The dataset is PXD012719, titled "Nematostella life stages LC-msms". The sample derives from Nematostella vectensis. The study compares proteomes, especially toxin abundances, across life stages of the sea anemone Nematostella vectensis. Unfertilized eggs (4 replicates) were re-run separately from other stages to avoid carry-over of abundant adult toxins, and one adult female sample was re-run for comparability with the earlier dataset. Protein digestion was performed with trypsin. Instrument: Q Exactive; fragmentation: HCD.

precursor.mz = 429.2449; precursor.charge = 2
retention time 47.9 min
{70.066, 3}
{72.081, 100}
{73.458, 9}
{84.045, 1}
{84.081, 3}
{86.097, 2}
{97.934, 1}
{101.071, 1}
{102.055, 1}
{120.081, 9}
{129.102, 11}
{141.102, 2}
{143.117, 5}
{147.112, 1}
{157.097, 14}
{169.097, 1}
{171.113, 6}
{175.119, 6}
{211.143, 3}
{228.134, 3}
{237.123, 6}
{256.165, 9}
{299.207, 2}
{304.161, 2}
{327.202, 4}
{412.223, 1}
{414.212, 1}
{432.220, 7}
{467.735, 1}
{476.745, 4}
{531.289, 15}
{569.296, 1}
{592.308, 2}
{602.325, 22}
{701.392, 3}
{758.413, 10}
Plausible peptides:
* VGVAVQER	0.99
Elemental formula: C36H64N12O12; Calculated mass: 856.4767 Da; Share of listed intensity explained: 82%; Bonds covered: 7 of 7; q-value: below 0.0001
Marked peaks: y1 (175.119); y2 (304.161); y3 (432.220); y4 (531.289); y5 (602.325); y6 (701.392); y7 (758.413); b2 (157.097); b3 (256.165); b4 (327.202); y3-H2O (414.212); a2 (129.102); a4 (299.207); internal VA-CO (143.117); internal VA (171.113); internal VQ (228.134); imm(V) (72.081); imm(E-H2O) (84.045); imm(Q) (101.071); imm(E) (102.055)